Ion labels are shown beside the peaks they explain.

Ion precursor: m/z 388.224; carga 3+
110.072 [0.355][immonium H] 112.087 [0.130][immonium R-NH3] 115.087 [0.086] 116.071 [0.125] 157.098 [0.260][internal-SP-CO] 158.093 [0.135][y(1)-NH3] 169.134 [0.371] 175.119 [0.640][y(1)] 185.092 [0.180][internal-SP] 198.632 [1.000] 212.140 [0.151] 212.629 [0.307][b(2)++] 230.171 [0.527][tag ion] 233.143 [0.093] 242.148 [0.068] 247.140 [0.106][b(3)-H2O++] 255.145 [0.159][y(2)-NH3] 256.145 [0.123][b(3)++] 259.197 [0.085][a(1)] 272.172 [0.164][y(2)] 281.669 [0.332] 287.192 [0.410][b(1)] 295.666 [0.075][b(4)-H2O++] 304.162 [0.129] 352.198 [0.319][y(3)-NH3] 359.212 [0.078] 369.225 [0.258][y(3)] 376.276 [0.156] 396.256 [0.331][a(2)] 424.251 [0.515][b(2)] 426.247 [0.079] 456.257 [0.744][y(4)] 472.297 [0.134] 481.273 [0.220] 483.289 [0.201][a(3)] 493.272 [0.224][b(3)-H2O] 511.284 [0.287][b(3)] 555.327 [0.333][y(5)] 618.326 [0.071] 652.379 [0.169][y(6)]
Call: [TMT6plex]-GHSPVSPPR
Confidence in the match: secure, 99%
Formula: C48[13C]4H84N15[15N]O14
Share of listed intensity explained: 69%
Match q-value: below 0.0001
Protein's organism: Mus musculus
Measured neutral mass: 1161.650 Da

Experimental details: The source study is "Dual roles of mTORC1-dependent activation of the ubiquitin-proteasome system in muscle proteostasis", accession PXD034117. The sample was sourced from Mus musculus. The sample: material: skeletal muscle. The digestion used trypsin. Instrument: Q Exactive HF.